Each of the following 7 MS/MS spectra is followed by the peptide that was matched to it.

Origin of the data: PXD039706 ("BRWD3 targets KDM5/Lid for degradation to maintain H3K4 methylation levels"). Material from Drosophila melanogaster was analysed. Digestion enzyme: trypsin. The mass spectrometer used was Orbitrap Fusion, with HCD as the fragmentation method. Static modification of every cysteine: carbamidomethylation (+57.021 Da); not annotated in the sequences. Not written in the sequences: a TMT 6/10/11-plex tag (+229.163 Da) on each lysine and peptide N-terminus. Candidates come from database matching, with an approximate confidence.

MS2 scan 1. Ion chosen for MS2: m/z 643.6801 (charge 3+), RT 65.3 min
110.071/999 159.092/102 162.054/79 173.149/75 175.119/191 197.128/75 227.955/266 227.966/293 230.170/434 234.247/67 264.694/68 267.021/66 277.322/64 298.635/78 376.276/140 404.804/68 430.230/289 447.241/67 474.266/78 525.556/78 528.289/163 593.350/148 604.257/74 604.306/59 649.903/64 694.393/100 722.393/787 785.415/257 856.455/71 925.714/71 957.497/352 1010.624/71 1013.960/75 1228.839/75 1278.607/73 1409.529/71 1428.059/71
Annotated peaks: 110.071 [Imm-H] | 722.393 [b4] | 230.170 [whole tag] | 957.497 [y9] | 430.230 [b5++] | 785.415 [y7] | 175.119 [y1] | 528.289 [b7-H2O++] | 593.350 [b3] | 694.393 [a4] | 474.266 [y4] | 197.128 [int(PV)] | 856.455 [y8]
Interpretation: YISEHLTAPVDELGR
Assignment confidence: 99%
Calculated monoisotopic mass: 1928.0206 Da; Matched intensity: 64%; Precursor neutral mass: 1928.018 Da

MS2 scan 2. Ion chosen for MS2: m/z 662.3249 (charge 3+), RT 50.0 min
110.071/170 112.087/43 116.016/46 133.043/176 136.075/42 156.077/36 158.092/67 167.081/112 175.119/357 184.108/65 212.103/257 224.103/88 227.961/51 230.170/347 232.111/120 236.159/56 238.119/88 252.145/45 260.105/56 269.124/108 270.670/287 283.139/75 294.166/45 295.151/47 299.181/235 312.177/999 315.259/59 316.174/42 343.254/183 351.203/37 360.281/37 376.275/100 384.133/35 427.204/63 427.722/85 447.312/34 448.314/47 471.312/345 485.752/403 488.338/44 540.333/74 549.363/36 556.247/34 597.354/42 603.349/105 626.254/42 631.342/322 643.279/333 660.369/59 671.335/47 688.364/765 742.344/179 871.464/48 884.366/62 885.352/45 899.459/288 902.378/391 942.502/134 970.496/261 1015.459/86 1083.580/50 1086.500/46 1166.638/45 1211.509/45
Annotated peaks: 312.177 [y2] | 688.364 [b4] | 902.378 [y7] | 175.119 [y1] | 230.170 [whole tag] | 471.312 [b2] | 643.279 [y5] | 631.342 [b3] | 899.459 [b6] | 970.496 [b7] | 212.103 [int(PN)] | 343.254 [b1] | 742.344 [y6] | 133.043 [Imm-C(cam)] | 110.071 [Imm-H] | 942.502 [a7] | 232.111 [int(CV-CO)] | 269.124 [int(GPN)] | 603.349 [a3] | 1015.459 [y8] | 283.139 [int(PNA)] | 158.092 [y1-NH3] | 184.108 [int(PN-CO)] | 427.204 [y3] | 884.366 [y7-H2O] | 660.369 [a4] | 315.259 [a1] | 260.105 [int(CV)] | 1083.580 [b8] | 871.464 [a6] | 671.335 [b4-NH3] | 295.151 [y2-NH3] | 1086.500 [y9] | 294.166 [y2-H2O] | 885.352 [y7-NH3] | 112.087 [Imm-R-NH3] | 626.254 [y5-NH3] | 556.247 [y4]
Interpretation: IQCGPNALCVSEDHR
Assignment confidence: 99%
Calculated monoisotopic mass: 1983.9458 Da; Matched intensity: 76%; Precursor neutral mass: 1983.953 Da

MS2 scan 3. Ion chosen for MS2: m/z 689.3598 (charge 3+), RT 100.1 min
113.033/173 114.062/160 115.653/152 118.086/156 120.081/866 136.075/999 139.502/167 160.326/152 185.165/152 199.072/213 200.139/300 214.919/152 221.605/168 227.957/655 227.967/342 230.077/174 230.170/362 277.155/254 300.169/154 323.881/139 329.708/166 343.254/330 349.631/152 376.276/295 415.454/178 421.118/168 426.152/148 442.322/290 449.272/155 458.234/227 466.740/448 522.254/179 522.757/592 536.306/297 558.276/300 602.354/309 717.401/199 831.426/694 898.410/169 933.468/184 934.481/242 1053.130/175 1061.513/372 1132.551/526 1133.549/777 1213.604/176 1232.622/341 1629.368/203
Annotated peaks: 136.075 [Imm-Y] | 831.426 [b6] | 1132.551 [b9] | 1061.513 [b8] | 230.170 [whole tag] | 343.254 [b1] | 602.354 [b3] | 442.322 [b2] | 1213.604 [b10-H2O] | 230.077 [int(GGD)] | 118.086 [y1]
Interpretation: LVCGGDTEAVYLVDNIV
Assignment confidence: 90%
Calculated monoisotopic mass: 2065.0604 Da; Matched intensity: 31%; Precursor neutral mass: 2065.058 Da

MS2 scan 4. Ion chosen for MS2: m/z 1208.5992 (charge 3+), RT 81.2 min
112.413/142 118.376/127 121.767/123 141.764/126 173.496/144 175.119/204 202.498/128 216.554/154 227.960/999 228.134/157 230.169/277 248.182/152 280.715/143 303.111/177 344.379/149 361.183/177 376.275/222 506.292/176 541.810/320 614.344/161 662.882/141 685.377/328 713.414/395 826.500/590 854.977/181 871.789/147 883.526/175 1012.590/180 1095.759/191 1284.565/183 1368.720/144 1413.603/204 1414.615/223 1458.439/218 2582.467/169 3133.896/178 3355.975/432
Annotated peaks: 826.500 [b5] | 713.414 [b4] | 230.169 [whole tag] | 1414.615 [y13 iso1] | 1413.603 [y13] | 175.119 [y1] | 1284.565 [y12] | 303.111 [int(CAA)] | 361.183 [y3] | 883.526 [b6] | 614.344 [b3]
Interpretation: QQQVIGQASQALNLCAATVEFSGSTESVEGER
Assignment confidence: 90%
Calculated monoisotopic mass: 3622.7736 Da; Matched intensity: 33%; Precursor neutral mass: 3622.776 Da

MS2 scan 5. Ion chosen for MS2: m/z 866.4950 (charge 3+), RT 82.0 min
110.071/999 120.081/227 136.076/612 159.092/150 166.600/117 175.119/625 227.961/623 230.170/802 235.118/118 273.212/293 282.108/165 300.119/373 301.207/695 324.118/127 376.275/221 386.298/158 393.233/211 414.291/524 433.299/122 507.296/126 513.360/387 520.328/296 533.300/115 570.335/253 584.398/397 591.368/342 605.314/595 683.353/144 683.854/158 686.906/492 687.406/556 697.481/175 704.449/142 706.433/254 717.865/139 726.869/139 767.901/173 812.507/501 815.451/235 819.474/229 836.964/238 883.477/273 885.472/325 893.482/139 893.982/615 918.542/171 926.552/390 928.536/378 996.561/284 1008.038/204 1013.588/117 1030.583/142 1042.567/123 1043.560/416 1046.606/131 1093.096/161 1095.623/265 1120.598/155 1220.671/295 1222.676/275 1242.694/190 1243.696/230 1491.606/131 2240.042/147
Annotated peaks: 230.170 [whole tag] | 301.207 [b1] | 175.119 [y1] | 687.406 [y12++ iso1] | 414.291 [b2] | 812.507 [b6] | 686.906 [y12++] | 584.398 [b4] | 926.552 [b7] | 513.360 [b3] | 300.119 [int(PSD)] | 273.212 [a1] | 996.561 [y9-NH3] | 883.477 [y8-NH3] | 1095.623 [y10-NH3] | 570.335 [y5] | 1243.696 [y11-NH3 iso1] | 120.081 [Imm-F] | 1242.694 [y11-NH3] | 697.481 [b5] | 282.108 [int(PSD-H2O)] | 386.298 [a2] | 893.482 [y16++] | 507.296 [y9++] | 1013.588 [y9]
Interpretation: AIVAIDNPSDIFVISSRPIGQR
Assignment confidence: 99%
Calculated monoisotopic mass: 2596.4540 Da; Matched intensity: 46%; Precursor neutral mass: 2596.463 Da

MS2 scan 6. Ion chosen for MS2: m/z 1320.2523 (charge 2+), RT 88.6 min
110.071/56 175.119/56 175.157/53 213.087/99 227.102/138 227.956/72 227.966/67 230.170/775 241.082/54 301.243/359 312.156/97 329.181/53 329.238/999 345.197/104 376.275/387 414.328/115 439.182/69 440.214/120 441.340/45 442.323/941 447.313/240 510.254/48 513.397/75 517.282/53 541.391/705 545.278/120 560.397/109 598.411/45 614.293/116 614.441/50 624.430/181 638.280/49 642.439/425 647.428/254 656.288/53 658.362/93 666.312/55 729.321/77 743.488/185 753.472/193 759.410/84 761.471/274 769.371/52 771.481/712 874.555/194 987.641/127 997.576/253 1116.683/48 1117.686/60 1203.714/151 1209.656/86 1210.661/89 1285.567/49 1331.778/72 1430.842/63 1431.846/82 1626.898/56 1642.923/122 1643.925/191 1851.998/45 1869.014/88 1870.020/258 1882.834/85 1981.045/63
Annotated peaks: 329.238 [b1] | 442.323 [b2] | 230.170 [whole tag] | 771.481 [b5] | 541.391 [b3] | 642.439 [b4] | 376.275 [y1] | 301.243 [a1] | 761.471 [y5] | 647.428 [y4] | 997.576 [b7] | 447.313 [y2] | 874.555 [y6] | 753.472 [b5-H2O] | 1643.925 [y13 iso1] | 743.488 [a5] | 624.430 [b4-H2O] | 1203.714 [y9] | 227.102 [int(EP)] | 987.641 [y7] | 1642.923 [y13] | 440.214 [int(PDVQ)] | 414.328 [a2] | 560.397 [y3] | 213.087 [int(PD)] | 312.156 [int(PDV)] | 1210.661 [b9 iso1] | 1869.014 [y15] | 1209.656 [b9] | 1431.846 [y11 iso1] | 513.397 [a3] | 1331.778 [y10] | 439.182 [int(PEPD)] | 1430.842 [y11] | 1981.045 [y16-NH3] | 1117.686 [y8 iso1] | 666.312 [int(PEPDVQ)] | 656.288 [int(PDVQSE)] | 614.441 [a4] | 1116.683 [y8] | 1851.998 [y15-NH3]
Interpretation: VIVTEPEPDVQSELLNSLAK
Assignment confidence: 99%
Calculated monoisotopic mass: 2638.4835 Da; Matched intensity: 84%; Precursor neutral mass: 2638.490 Da

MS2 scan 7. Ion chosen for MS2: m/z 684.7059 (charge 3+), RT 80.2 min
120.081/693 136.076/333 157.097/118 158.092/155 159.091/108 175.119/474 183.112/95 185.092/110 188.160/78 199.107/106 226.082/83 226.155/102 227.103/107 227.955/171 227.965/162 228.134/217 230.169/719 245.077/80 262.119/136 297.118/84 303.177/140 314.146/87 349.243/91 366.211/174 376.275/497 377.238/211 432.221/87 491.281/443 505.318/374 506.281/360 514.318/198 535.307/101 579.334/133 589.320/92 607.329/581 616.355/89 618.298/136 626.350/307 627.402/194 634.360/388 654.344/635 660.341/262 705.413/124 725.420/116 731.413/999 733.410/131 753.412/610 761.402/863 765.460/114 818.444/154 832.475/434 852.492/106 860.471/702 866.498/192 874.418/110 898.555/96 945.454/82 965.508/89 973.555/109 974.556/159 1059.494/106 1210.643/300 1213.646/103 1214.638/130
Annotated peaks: 731.413 [y4] | 761.402 [b5] | 230.169 [whole tag] | 860.471 [b6] | 120.081 [Imm-F] | 607.329 [b3] | 376.275 [y1] | 832.475 [a6] | 634.360 [y3] | 505.318 [y2] | 506.281 [b2] | 228.134 [int(LN)] | 377.238 [b1] | 366.211 [y4++] | 818.444 [y5] | 262.119 [int(NF)] | 579.334 [a3] | 733.410 [a5] | 157.097 [int(GV)] | 185.092 [int(SP)] | 973.555 [b7] | 227.103 [int(PE)] | 199.107 [int(TP)] | 589.320 [b3-H2O] | 349.243 [a1] | 965.508 [y6] | 616.355 [y3-H2O]
Interpretation: FETPGVLNFSPEEK
Assignment confidence: 99%
Calculated monoisotopic mass: 2051.0981 Da; Matched intensity: 56%; Precursor neutral mass: 2051.096 Da